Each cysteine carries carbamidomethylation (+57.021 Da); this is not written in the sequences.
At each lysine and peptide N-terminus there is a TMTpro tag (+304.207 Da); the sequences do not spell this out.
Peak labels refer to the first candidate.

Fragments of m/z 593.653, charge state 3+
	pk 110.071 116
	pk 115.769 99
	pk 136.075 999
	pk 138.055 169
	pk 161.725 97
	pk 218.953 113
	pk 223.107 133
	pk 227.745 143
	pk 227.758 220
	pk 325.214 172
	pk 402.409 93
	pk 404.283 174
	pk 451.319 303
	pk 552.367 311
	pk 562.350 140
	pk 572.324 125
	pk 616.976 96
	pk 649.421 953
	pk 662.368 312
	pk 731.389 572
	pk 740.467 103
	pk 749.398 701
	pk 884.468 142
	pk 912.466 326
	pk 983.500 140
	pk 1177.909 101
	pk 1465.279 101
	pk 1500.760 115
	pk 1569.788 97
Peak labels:
136.075: immonium Y
325.214: y3 2+
404.283: b1
451.319: y1
552.367: y2
572.324: p-CH4SO 3+
649.421: y3
662.368: b3
731.389: b4-H2O
749.398: b4
884.468: a5
912.466: b5
983.500: b6
Hits:
- VEESYAM[Oxidation]PTK [99%]
Elemental formula: C66[13C]14H129N13[15N]4O25S
Theoretical neutral mass: 1777.9417 Da
Cleavages seen: 8 of 9
Taxon: Homo sapiens
Residues whose order the peaks leave open: none

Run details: Material from Homo sapiens was analysed. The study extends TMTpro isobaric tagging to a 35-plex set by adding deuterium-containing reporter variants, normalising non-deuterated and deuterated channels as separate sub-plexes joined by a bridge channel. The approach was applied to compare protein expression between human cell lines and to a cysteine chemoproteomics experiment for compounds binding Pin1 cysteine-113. Recorded for this sample: material: cells. The enzyme used for digestion was trypsin. Spectra were acquired by HCD fragmentation.